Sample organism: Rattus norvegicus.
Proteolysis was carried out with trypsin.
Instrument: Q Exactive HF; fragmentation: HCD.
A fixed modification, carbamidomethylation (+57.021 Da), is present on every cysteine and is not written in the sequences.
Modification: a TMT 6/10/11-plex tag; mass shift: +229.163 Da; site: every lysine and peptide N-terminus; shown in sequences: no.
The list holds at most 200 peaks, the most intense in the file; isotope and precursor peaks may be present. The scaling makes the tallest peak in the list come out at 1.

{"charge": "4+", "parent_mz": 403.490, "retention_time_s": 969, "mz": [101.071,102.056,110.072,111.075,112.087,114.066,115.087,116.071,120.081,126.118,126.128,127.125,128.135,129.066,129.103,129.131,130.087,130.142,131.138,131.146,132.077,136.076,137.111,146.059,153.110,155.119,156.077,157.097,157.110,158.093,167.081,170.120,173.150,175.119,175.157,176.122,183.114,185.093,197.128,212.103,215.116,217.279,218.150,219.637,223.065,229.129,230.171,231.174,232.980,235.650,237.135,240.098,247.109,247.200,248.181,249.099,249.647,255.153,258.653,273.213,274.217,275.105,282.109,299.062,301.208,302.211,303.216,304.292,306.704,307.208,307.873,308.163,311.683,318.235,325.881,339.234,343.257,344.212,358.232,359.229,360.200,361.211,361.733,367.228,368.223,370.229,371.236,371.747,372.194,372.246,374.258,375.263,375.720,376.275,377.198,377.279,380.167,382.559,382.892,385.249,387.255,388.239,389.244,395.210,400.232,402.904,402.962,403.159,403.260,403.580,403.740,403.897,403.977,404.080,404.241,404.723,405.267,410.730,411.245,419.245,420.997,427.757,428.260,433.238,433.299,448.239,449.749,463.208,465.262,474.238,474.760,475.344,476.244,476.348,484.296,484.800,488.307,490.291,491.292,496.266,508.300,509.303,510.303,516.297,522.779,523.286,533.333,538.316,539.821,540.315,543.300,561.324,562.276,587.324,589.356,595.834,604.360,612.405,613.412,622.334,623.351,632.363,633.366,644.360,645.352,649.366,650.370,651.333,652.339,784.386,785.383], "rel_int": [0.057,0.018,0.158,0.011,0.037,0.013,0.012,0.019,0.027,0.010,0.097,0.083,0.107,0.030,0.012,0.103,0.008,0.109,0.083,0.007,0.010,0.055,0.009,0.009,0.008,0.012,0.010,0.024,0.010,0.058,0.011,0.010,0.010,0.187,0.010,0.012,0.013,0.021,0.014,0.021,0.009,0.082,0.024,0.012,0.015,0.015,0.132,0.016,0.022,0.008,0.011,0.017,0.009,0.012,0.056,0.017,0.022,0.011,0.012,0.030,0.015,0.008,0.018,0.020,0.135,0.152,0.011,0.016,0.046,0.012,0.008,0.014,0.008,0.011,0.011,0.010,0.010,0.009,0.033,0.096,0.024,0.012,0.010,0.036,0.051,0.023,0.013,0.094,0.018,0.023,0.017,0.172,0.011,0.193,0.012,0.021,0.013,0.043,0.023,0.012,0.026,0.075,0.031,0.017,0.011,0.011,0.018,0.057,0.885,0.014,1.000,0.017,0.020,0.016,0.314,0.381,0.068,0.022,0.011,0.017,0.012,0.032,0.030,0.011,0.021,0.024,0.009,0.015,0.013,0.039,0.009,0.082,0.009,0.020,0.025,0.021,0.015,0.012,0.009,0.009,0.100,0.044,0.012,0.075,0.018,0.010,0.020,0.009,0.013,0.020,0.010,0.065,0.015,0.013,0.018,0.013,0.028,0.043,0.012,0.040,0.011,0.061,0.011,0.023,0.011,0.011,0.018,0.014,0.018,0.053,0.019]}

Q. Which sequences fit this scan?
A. ASQQINQHVK - very strong

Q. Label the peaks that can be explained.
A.
  376.275 y(1)
  475.344 y(2)
  612.405 y(3)
  306.704 y(3)²⁺
  427.757 y(5)²⁺
  484.296 y(6)²⁺
  301.208 b(1)
  388.239 b(2)
  516.297 b(3)
  644.360 b(4)
  419.245 y(5)-NH3²⁺
  539.821 y(7)-NH3²⁺
  370.229 b(2)-H2O
  273.213 a(1)
  488.307 a(3)
  380.167 NQH internal
  101.071 imm(Q)
  110.072 imm(H)
  230.171 cleaved tag
  126.118 reporter ion
  126.128 reporter ion
  127.125 reporter ion
  128.135 reporter ion
  129.131 reporter ion
  130.142 reporter ion
  131.138 reporter ion
  131.146 reporter ion
  111.075 imm(H) isotope
  231.174 cleaved tag isotope
  307.208 y(3)²⁺ isotope
  377.279 y(1) isotope
  389.244 b(2) isotope
  428.260 y(5)²⁺ isotope
  476.348 y(2) isotope
  484.800 y(6)²⁺ isotope
  613.412 y(3) isotope
Another precursor seems to contribute: HAALLGGGQR [z=3] - y(1) 175.119, y(3) 360.200, y(5) 474.238, b(3) 509.303, y(6) 587.324